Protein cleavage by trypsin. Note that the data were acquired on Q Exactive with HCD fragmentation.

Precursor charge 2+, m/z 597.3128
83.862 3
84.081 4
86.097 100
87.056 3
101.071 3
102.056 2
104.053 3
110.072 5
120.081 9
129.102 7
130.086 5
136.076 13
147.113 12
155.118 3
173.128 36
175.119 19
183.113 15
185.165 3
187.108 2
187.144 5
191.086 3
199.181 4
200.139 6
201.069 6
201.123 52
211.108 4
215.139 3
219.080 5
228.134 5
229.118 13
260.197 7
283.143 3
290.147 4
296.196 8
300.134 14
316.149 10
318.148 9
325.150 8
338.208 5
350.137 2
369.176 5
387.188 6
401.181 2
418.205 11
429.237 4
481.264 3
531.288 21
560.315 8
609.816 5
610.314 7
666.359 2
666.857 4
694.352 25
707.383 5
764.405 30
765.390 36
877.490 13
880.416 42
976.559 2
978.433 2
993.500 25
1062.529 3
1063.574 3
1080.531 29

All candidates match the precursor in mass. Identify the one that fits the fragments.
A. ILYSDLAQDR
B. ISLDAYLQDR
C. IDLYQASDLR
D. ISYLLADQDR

Choose B, ISLDAYLQDR. Matched b and y fragment ions: 4 for A, 11 for B, 3 for C and 6 for D.

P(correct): 99%
Ions assigned: Imm-L/I (86.10); Imm-Q (101.07); Imm-Y (136.08); a2 (173.13); y1 (175.12); b2-H2O (183.11); b2 (201.12); LD internal (229.12); y2 (290.15); b3-H2O (296.20); SLD internal (316.15); DAY internal (350.14); SLDA internal (387.19); y3-NH3 (401.18); y3 (418.21); b4 (429.24); y4 (531.29); y5 (694.35); y6 (765.39); y7 (880.42); y8 (993.50); y9-H2O (1062.53); y9 (1080.53)